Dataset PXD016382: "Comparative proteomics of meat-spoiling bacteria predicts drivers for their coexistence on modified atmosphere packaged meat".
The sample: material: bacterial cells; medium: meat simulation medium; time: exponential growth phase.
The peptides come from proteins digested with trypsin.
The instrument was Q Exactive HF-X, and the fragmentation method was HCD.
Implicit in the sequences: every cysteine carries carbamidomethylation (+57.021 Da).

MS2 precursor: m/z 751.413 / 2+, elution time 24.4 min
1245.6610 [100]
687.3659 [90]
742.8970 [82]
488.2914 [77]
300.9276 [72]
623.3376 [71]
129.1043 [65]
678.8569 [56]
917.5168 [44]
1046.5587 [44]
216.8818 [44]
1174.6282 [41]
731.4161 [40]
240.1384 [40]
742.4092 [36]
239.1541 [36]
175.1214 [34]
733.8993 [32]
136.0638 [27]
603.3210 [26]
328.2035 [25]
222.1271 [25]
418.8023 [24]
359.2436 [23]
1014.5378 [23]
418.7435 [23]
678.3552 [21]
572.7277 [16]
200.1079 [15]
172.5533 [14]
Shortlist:
1) KQAQESVKDEAIR: 99%
Modified residues: none
Formula: C62H108N20O23
Explained intensity: 73%
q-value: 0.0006
Species: Brochothrix thermosphacta
Precursor neutral mass: 1500.811 Da
Assignments: 175.1214 (y1); 200.1079 (int. QA); 239.1541 (b2-H2O); 240.1384 (b2-NH3); 328.2035 (b3); 359.2436 (y3); 488.2914 (y4); 603.3210 (y5); 623.3376 (y11(2+)); 678.3552 (y12-H2O(2+)); 678.8569 (y12-NH3(2+)); 687.3659 (y12(2+)); 731.4161 (y6); 742.4092 (p-H2O(2+)); 742.8970 (p-NH3(2+)); 917.5168 (y8); 1014.5378 (b9); 1046.5587 (y9); 1174.6282 (y10); 1245.6610 (y11)